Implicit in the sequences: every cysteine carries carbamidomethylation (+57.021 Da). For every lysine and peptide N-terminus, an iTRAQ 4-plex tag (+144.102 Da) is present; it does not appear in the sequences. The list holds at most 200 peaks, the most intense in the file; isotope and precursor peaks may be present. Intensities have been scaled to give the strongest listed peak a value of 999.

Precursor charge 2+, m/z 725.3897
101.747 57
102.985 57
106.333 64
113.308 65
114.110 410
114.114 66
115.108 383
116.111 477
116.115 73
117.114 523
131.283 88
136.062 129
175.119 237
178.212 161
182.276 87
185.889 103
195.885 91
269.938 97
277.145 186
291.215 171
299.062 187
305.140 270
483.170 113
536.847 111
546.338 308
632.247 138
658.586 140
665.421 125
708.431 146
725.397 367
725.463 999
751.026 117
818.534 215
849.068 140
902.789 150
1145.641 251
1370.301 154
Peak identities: 291.215 [y1+]; 546.338 [y4+]; 818.534 [y5+]; 1145.641 [y8+]; 305.140 [b1+]; 632.247 [b4+]; 277.145 [a1+]; 114.110 [tag reporter]; 114.114 [tag reporter]; 115.108 [tag reporter]; 116.111 [tag reporter]; 116.115 [tag reporter]; 117.114 [tag reporter]
Candidate: CPDDKPGTK
Probability: 95%
Also possible: none
Share of listed intensity explained: 47%
Cleavages seen: 4 of 8
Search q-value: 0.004
Protein: A-kinase anchor protein 3 (Akap3, O88987)
Position in protein: 229-237
Measured neutral mass: 1448.765 Da
Order taken from the database: P2-D4, P6-T8

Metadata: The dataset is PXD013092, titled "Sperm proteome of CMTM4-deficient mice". The biological source of the sample is Mus musculus. Sample details: material: sperm; itraq mix: Cmtm4 knockout and wild type. Proteolysis was carried out with trypsin. Spectrometer: Q Exactive.